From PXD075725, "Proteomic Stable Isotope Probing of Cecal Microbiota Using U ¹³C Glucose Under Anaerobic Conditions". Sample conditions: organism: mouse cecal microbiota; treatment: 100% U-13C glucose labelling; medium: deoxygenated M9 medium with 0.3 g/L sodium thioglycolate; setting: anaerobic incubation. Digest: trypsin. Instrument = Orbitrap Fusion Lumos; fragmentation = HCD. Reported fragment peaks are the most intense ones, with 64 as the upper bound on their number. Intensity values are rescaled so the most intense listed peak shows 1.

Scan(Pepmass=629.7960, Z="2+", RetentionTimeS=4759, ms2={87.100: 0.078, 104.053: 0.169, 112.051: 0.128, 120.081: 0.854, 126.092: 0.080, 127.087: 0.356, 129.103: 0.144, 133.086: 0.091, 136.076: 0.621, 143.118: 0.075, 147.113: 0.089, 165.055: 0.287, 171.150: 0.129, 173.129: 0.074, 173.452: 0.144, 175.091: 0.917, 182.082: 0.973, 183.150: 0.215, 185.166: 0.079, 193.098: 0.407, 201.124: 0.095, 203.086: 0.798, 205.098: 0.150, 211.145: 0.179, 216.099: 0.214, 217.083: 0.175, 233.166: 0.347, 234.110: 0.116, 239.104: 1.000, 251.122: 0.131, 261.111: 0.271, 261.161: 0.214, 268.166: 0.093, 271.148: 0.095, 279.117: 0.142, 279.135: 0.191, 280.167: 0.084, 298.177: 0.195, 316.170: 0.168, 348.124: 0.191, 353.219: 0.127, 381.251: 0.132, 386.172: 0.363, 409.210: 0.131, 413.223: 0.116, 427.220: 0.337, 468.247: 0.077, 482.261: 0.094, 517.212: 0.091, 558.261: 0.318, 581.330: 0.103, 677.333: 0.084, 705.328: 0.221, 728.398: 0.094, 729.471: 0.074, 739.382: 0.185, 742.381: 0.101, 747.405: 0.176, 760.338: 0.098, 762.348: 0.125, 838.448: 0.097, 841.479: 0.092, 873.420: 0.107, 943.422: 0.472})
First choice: AMIPLSEMFGY
Estimated confidence: firm
Modified residues: none; Molecular formula: C58H87N11O16S2; Matched intensity: 64%; Precursor neutral mass: 1257.577 Da; Termini: one end was not made by the enzyme; Order not fixed by the main ion series: A1-M2, L5-E7
Ion assignments:
104.053,Imm-M
120.081,Imm-F
136.076,Imm-Y
173.129,LS-CO internal
175.091,a2
182.082,y1
183.150,IP-CO internal
201.124,LS internal
203.086,b2
205.098,FG internal
211.145,IP internal
217.083,SE internal
239.104,y2
251.122,MF-CO internal
279.117,MF internal
280.167,PLS-H2O internal
298.177,PLS internal
316.170,b3
348.124,SEM internal
386.172,y3
413.223,b4
427.220,PLSE internal
517.212,y4
558.261,PLSEM internal
705.328,PLSEMF internal
742.381,b7
873.420,b8
943.422,y8